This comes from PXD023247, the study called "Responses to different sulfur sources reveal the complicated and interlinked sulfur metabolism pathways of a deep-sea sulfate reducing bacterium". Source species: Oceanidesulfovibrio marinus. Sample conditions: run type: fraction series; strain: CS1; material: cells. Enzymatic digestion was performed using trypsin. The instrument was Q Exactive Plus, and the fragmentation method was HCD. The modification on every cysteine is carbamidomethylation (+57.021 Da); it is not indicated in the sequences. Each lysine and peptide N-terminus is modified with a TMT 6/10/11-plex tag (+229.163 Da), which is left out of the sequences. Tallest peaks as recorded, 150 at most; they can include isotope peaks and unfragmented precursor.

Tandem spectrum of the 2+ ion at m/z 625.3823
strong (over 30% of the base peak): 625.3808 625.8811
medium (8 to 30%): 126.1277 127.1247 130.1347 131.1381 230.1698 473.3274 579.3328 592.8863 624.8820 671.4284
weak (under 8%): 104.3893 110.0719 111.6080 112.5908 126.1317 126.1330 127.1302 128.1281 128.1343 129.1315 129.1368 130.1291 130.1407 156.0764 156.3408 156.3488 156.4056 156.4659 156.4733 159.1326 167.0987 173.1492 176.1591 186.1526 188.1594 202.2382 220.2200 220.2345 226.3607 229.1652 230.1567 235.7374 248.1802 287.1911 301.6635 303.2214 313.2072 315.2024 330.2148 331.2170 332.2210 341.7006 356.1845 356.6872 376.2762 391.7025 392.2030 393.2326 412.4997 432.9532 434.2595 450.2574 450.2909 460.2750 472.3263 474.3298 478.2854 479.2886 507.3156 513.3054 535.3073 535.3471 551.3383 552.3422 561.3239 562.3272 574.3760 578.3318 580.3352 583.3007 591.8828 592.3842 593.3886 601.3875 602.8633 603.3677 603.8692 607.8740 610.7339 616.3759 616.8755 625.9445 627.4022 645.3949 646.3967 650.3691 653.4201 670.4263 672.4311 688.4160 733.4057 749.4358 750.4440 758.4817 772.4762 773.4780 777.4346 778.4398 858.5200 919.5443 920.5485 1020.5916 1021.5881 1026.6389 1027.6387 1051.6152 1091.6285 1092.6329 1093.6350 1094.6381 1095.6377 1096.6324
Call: TFTPTPK
ID confidence: very high, 99%
Elemental formula: C53[13C]8H98N10[15N]2O15; Theoretical neutral mass: 1248.7484 Da; Share of listed intensity explained: 79%; Bond coverage: 6 of 6; Protein: Large ribosomal subunit protein uL13 (rplM, A0A6P1ZMX9); Residues: 3-9; Species: Oceanidesulfovibrio marinus; Precursor neutral mass: 1248.750 Da; Order not shown by the fragments: none
Annotated peaks: 126.13 reporter; 126.13 reporter; 126.13 reporter; 127.12 reporter; 127.13 reporter; 128.13 reporter; 128.13 reporter; 129.13 reporter; 129.14 reporter; 130.13 reporter; 130.13 reporter; 130.14 reporter; 131.14 reporter; 230.17 tag ion; 303.22 a1; 331.22 b1; 332.22 b1 isotope; 376.28 y1; 450.29 a2; 460.28 y6 2+; 473.33 y2; 474.33 y2 isotope; 478.29 b2; 479.29 b2 isotope; 551.34 a3; 552.34 a3 isotope; 561.32 b3-H2O; 562.33 b3-H2O isotope; 574.38 y3; 579.33 b3; 580.34 b3 isotope; 616.38 parent-H2O 2+; 616.88 parent-H2O 2+ isotope; 625.38 parent 2+; 625.88 parent 2+ isotope; 653.42 y4-H2O; 671.43 y4; 672.43 y4 isotope; 749.44 a5; 750.44 a5 isotope; 772.48 y5; 773.48 y5 isotope; 777.43 b5; 778.44 b5 isotope; 919.54 y6; 920.55 y6 isotope